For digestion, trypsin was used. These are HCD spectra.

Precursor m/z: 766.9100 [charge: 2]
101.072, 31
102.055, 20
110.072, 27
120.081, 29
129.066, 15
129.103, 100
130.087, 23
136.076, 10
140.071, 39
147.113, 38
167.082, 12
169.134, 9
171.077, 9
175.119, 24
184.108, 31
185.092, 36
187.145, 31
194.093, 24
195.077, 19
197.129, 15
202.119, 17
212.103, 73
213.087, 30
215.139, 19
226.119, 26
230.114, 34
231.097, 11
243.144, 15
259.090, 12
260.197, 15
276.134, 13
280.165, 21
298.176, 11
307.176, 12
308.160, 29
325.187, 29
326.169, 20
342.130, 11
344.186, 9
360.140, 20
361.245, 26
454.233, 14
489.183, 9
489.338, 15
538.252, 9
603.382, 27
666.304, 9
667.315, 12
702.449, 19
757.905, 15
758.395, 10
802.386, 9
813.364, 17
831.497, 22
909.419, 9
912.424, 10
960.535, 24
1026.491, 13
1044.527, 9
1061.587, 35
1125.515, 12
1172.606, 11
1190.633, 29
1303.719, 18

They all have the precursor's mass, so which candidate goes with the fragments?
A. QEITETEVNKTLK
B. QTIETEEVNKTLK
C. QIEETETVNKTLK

B: QTIETEEVNKTLK. Count of matched b and y ions: 8 for A, 12 for B and 6 for C.

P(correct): 0.99
What each peak is: {"a1": 101.072, "imm(E)": 102.055, "y1-H2O": 129.103, "y1-NH3": 130.087, "y1": 147.113, "int(TI-CO)": 187.145, "int(TI-H2O)": 197.129, "a2": 202.119, "b2-H2O": 212.103, "b2-NH3": 213.087, "int(TI)": 215.139, "b2": 230.114, "int(ET)": 231.097, "int(NK)": 243.144, "y2": 260.197, "b3-H2O": 325.187, "b3-NH3": 326.169, "int(ETE-H2O)": 342.130, "int(ETE)": 360.140, "y3": 361.245, "b4-H2O": 454.233, "int(ETEE)": 489.183, "y4": 489.338, "y5": 603.382, "y6": 702.449, "p-H2O(2+)": 757.905, "p-NH3(2+)": 758.395, "b7-H2O": 813.364, "y7": 831.497, "b8-H2O": 912.424, "y8": 960.535, "y9": 1061.587, "y10-H2O": 1172.606, "y10": 1190.633, "y11": 1303.719}